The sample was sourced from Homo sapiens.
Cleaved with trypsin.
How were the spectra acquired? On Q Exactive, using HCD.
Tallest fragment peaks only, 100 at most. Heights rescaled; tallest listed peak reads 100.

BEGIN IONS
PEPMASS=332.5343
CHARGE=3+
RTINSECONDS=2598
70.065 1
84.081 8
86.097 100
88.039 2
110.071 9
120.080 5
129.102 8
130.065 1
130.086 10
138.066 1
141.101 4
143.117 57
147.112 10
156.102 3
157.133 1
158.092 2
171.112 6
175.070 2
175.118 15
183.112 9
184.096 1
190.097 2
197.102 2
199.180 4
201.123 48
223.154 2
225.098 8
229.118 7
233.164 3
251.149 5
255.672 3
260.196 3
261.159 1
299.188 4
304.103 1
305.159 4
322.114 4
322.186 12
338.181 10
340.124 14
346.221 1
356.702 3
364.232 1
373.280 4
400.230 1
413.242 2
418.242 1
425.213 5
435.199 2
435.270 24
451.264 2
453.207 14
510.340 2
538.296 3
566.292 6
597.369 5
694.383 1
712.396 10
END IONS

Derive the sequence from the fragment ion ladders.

The uncharged mass of the precursor at m/z 332.5343 (3+) is 994.581 Da.

y ladder, starting at 19.018 for water plus a proton, read from the C-terminus:
y1 147.112: +128.094 = K
y2 260.196: +113.084 = L/I
y3 373.280: +113.084 = L/I
y4 510.340: +137.060 = H
y5 597.369: +87.029 = S
y6 712.396: +115.027 = D
The last y ion falls 283.19 short of MH+, which corresponds to an unresolved gap

That gives <gap 283.19>DSHLLK; these steps do not settle the rest. Leu and Ile weigh the same, so both are written L.

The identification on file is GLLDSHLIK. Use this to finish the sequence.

The gap of 283.19 is GLL, calculated 283.190.
Peptide mass: 994.581 Da (calculated).

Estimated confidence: high, 99%
Fragment ions:
- imm(K-NH3), 84.081
- imm(L/I), 86.097
- imm(D), 88.039
- imm(H), 110.071
- y1-H2O, 129.102
- y1-NH3, 130.086
- a2, 143.117
- y1, 147.112
- b2, 171.112
- internal SH-CO, 197.102
- internal LD-CO, 201.123
- internal HL-CO, 223.154
- internal SH, 225.098
- internal LD, 229.118
- internal HL, 251.149
- y4++, 255.672
- y2, 260.196
- y5++, 299.188
- internal DSH-H2O, 322.114
- internal SHL, 338.181
- internal DSH, 340.124
- y6++, 356.702
- internal HLI, 364.232
- y3, 373.280
- y7++, 413.242
- internal SHLI, 451.264
- internal LDSH, 453.207
- y4, 510.340
- y5, 597.369
- y6-H2O, 694.383
- y6, 712.396